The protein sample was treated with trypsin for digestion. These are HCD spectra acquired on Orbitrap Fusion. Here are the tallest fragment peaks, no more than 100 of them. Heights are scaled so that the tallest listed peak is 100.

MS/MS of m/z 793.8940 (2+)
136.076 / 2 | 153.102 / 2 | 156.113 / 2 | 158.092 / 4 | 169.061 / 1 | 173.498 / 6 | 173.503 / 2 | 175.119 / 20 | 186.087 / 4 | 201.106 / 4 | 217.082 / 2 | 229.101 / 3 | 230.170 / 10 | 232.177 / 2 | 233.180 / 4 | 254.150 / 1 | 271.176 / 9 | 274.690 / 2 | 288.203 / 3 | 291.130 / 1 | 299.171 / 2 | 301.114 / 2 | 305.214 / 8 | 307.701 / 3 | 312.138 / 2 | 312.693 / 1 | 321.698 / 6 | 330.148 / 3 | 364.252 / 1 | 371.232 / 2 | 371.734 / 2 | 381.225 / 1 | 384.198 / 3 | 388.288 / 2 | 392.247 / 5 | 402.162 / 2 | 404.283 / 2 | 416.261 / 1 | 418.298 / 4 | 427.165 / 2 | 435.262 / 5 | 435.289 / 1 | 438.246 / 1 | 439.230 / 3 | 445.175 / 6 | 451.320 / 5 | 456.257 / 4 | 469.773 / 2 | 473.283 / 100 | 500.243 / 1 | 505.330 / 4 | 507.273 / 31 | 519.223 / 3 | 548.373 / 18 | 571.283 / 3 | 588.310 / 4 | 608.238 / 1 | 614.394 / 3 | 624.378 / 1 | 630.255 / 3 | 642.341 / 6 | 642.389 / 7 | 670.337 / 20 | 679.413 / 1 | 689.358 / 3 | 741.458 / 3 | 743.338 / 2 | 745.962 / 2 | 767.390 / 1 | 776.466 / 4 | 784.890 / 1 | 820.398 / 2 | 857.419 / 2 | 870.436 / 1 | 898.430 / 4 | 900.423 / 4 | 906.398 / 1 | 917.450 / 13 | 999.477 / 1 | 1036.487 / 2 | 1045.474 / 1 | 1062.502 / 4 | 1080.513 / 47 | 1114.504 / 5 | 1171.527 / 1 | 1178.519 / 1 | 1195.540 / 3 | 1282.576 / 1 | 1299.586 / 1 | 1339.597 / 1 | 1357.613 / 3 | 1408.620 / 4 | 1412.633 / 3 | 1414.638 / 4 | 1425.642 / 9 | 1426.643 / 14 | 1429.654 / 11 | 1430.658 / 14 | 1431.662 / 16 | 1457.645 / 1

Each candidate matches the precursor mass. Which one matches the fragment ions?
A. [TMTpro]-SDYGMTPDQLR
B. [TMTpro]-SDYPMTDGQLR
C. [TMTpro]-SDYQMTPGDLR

Choice B ([TMTpro]-SDYPMTDGQLR). The b and y ions that match come to 11 for A, 19 for B and 9 for C.

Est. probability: 0.99
Peak identities: 136.076 is imm Y | 158.092 is y_1-NH3+ | 175.119 is y_1+ | 186.087 is internal-GQ | 201.106 is internal-PM-CO | 217.082 is internal-TD | 229.101 is internal-PM | 271.176 is y_2-NH3+ | 288.203 is y_2+ | 299.171 is internal-GQL | 301.114 is internal-DGQ | 305.214 is intact tag | 312.138 is internal-PMT-H2O | 330.148 is internal-PMT | 364.252 is a_1+ | 392.247 is b_1+ | 402.162 is internal-TDGQ | 416.261 is y_3+ | 445.175 is internal-PMTD | 456.257 is y_4-NH3+ | 473.283 is y_4+ | 507.273 is b_2+ | 571.283 is y_5-NH3+ | 588.310 is y_5+ | 630.255 is internal-PMTDGQ | 642.341 is a_3+ | 670.337 is b_3+ | 689.358 is y_6+ | 767.390 is b_4+ | 784.890 is prec-H2O++ | 820.398 is y_7+ | 870.436 is a_5+ | 898.430 is b_5+ | 900.423 is y_8-NH3+ | 917.450 is y_8+ | 999.477 is b_6+ | 1062.502 is y_9-H2O+ | 1080.513 is y_9+ | 1114.504 is b_7+ | 1171.527 is b_8+ | 1178.519 is y_10-NH3+ | 1195.540 is y_10+ | 1299.586 is b_9+